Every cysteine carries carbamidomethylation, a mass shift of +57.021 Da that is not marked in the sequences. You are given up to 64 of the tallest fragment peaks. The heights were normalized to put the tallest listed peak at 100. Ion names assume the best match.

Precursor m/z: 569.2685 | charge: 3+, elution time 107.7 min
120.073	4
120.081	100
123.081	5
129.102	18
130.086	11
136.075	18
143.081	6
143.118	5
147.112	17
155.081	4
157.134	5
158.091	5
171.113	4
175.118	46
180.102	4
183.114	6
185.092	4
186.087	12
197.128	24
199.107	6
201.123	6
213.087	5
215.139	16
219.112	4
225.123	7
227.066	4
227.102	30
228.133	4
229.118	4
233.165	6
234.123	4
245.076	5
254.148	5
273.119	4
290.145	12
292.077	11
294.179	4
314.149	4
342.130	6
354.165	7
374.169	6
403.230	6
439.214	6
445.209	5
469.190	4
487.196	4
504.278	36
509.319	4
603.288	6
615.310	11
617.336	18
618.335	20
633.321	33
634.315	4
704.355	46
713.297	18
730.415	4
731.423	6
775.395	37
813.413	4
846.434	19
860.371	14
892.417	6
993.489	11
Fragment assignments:
175.118: y1 +R
290.145: y2 +D
403.230: y3 +L
504.278: y4 +T
633.321: y5 +E
704.355: y6 +A
775.395: y7 +A
846.434: y8 +A
993.489: y9 +F
487.196: b4
713.297: b6 +PE
860.371: b7 +F
158.091: y1-17
273.119: y2-17
615.310: y5-18
225.123: b2-18
354.165: b3-18
469.190: b4-18
215.139: a2
143.081: int AA
185.092: int DP-28
199.107: int PE-28
201.123: int LD-28
213.087: int DP
219.112: int FA
227.066: int ED-18
227.102: int PE
229.118: int LD
245.076: int ED
342.130: int EDP
374.169: int PEF
445.209: int PEFA
120.081: imm F
Putative IDs:
* ELEDPEFAAAETLDR, 99%
Modified residues: none
Error: -0.3 ppm
Bond coverage: 10 of 14
From protein: Spermatogenesis-associated serine-rich protein 2 (Spats2, Q8K1N4)
Location: 159-173
Protein's organism: Mus musculus
Measured neutral mass: 1704.784 Da
Order taken from the database: E1-D4, P5-E6

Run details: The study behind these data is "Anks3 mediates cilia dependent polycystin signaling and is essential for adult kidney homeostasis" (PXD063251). The material is from Mus musculus. Anti-Anks3 immunoprecipitation with Protein G magnetic beads; SDS-PAGE, 75 kDa band excised, in-gel reduction, alkylation and trypsin digestion; nanoACQUITY C18 nanoLC, Orbitrap HCD MS/MS, label-free quantitation, triplicate injections. Proteins were proteolysed with trypsin. The measurements were made on Q Exactive Plus.